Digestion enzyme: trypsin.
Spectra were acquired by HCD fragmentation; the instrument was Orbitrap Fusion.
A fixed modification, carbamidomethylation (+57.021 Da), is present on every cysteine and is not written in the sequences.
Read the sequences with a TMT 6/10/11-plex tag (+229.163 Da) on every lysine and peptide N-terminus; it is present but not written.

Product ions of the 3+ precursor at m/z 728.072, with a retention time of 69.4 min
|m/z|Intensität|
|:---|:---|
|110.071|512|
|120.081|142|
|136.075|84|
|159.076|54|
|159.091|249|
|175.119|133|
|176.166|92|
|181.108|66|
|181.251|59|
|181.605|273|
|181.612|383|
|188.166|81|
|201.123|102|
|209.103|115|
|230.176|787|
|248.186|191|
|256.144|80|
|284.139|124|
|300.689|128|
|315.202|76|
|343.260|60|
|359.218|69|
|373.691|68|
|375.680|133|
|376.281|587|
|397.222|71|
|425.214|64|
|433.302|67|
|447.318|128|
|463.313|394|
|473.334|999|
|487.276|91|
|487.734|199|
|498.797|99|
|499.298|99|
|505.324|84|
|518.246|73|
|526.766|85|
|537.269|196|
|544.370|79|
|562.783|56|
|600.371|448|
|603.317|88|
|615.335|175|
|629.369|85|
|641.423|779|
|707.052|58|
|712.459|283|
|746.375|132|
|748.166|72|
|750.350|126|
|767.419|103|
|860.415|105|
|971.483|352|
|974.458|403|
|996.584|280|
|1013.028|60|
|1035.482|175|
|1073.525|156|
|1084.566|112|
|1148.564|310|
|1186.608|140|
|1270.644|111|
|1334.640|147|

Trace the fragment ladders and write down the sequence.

The precursor sits at m/z 728.072 with charge 3+, so the neutral mass is 2181.194 Da.

y-ion series, C-terminus onward, starting at 19.018 (water plus a proton):
y1 376.281: +357.263 = K(+229.16)
y2 463.313: +87.032 = S
y3 600.371: +137.058 = H
y 996.584: +396.213 = residues left unassigned
From the last y ion to the whole peptide (MH+): 1185.62 = residues left unassigned

b ions read from the N-terminal end; the starting point is a proton (1.007):
b1 359.218: +358.211 = E with the terminal +229.16
b2 487.276: +128.058 = Q
b3 615.335: +128.059 = Q
b4 746.375: +131.040 = M
b5 860.415: +114.040 = N
b6 974.458: +114.043 = N
b7 1073.525: +99.067 = V
b8 1186.608: +113.083 = L/I

The steps fix EQQMNNVL[396.213 Da]HSK, where a mass stands for residues that they leave open. Read L as L or I.

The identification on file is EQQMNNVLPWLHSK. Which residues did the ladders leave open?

396.213 = PWL (calculated 396.216)
Its calculated mass is 2181.177 Da, and the precursor gives 2181.194.

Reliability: high, 99%
Identified fragments:
* 376.281 = y(1)
* 463.313 = y(2)
* 600.371 = y(3)
* 300.689 = y(3)^2
* 996.584 = y(6)
* 498.797 = y(6)^2
* 359.218 = b(1)
* 487.276 = b(2)
* 615.335 = b(3)
* 746.375 = b(4)
* 860.415 = b(5)
* 974.458 = b(6)
* 1073.525 = b(7)
* 1186.608 = b(8)
* 110.071 = immonium H
* 159.091 = immonium W
* 499.298 = y(6)^2 isotope